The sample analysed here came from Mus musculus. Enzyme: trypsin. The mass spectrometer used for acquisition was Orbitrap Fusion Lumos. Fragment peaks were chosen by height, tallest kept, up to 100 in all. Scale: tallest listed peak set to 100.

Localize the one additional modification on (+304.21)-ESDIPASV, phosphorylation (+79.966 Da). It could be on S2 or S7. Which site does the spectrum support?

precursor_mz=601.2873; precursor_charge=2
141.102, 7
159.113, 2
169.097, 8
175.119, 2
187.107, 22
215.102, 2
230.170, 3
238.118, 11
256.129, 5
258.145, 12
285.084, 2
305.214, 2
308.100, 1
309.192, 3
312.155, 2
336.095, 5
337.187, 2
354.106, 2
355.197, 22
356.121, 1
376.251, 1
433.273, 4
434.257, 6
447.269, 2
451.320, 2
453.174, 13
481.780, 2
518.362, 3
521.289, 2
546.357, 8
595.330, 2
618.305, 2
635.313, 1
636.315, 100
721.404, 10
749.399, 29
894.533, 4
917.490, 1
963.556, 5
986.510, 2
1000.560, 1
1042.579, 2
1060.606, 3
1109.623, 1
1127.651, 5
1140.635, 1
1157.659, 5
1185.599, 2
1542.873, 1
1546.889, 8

The modified site is S7, giving (+304.21)-ESDIPAS(+79.97)V. y4 at 453.174, b3 at 636.315 and b4 at 749.399 can be explained by S7 but not by S2.

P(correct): 99%
Annotation: 285.084 = y2 +S(+79.97)V | 356.121 = y3 +A | 453.174 = y4 +P | 434.257 = b1 +(+304.21)-E | 521.289 = b2 +S | 636.315 = b3 +D | 749.399 = b4 +I | 917.490 = b6 +PA | 187.107 = y2-H3PO4 | 258.145 = y3-H3PO4 | 355.197 = y4-H3PO4 | 618.305 = b3-H2O | 986.510 = b7-H3PO4 | 721.404 = a4 | 141.102 = PA-CO internal | 169.097 = PA internal | 336.095 = PAS(+79.97) internal | 305.214 = tag ion